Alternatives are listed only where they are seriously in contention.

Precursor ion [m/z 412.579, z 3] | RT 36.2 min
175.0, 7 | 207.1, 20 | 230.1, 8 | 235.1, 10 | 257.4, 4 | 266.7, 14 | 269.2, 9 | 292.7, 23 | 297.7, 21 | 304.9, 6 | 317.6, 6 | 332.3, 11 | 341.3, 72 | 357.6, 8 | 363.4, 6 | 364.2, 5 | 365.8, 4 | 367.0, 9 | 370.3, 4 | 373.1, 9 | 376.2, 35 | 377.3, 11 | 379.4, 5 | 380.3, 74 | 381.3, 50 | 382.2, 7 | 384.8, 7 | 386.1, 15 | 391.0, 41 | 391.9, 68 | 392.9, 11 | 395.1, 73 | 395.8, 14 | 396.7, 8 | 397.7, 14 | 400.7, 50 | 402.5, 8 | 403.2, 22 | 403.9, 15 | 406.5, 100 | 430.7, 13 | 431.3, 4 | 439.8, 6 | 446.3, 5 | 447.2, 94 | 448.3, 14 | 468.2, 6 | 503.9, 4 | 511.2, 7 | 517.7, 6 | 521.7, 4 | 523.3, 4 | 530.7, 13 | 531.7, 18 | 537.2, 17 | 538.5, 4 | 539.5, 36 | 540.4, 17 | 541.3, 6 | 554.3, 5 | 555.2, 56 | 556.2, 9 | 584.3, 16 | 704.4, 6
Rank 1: [TMT6plex]-HTSPHAK[TMT6plex]
Certainty: 0.99
Modified residues: a TMT 6/10/11-plex tag on the N-terminus and a TMT 6/10/11-plex tag on K7; Molecular formula: C49[13C]8H92N14[15N]2O14; Backbone bonds with an ion: 6 of 6; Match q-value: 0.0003; Precursor neutral mass: 1234.715 Da
Matched peaks:
292.7 → y3++
341.3 → y4++
367.0 → b1+
376.2 → y1+
377.3 → y1+ iso1
384.8 → y5++
386.1 → b5-H2O++
395.1 → b5++
406.5 → prec-H2O+++
430.7 → b6++
447.2 → y2+
448.3 → y2+ iso1
468.2 → b2+
537.2 → b3-H2O+
555.2 → b3+
556.2 → b3+ iso1
584.3 → y3+

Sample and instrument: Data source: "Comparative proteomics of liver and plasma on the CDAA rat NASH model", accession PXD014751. Sample origin: Rattus norvegicus. Rats were fed a choline-deficient L-amino acid-defined (CDAA) diet with cholesterol to induce NASH or a choline-supplemented (CSAA) control diet, and liver and plasma were profiled by TMT proteomics at 12 weeks to find fibrosis-predictive plasma biomarkers. Healthy and diseased animals were distributed equally across TMT plexes, and the results were integrated with liver RNA-Seq and histology. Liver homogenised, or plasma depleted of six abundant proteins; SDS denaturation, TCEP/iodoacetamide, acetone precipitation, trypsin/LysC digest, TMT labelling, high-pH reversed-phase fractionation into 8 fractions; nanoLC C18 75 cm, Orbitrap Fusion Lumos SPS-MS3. Sample details: strain: Han Wistar (RjHan:WI); time: 12 weeks on diet; diet: CDAA and CSAA animals mixed in one TMT plex. Digestion protease: trypsin. Precursors were fragmented using CID; instrument: Orbitrap Fusion Lumos. MS2 resolution: low (0.5 m/z tolerance).